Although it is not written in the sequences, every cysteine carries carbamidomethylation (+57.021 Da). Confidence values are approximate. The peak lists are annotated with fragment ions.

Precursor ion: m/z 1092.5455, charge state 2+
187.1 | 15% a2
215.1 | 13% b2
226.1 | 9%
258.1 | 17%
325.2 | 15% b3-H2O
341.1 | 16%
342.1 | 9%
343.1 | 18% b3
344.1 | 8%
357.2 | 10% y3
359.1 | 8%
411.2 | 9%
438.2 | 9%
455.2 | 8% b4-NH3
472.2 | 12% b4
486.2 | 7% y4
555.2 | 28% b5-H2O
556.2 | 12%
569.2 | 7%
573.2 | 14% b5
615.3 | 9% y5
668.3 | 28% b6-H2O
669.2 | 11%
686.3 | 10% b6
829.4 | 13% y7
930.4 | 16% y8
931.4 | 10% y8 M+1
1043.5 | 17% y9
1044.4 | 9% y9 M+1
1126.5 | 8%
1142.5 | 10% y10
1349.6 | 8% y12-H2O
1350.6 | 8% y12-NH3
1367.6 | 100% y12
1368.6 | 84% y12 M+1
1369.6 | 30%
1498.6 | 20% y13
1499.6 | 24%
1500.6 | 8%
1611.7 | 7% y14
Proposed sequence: DVQETLMPQVLTTLEEDSK[+8.0142] (confidence 0.99)
Modified residues: a heavy SILAC label on K19; Molecular formula: C86[13C]6H154N20[15N]2O36S; Calculated mass: 2183.0759 Da; Intensity explained: 72%; Bonds covered: 13 of 18; Protein's organism: Homo sapiens; Precursor neutral mass: 2183.076 Da; Order not shown by the fragments: D1-V2, P8-Q9, T13-L14, D17-K19

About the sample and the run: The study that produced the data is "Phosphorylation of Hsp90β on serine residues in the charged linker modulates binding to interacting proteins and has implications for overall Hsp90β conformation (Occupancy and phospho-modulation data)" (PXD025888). The sample was taken from Homo sapiens. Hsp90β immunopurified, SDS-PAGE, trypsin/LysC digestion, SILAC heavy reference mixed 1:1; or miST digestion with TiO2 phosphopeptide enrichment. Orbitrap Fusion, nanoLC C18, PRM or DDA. The instrument used was Orbitrap Fusion. The fragment scans are low resolution (about ±0.5 m/z).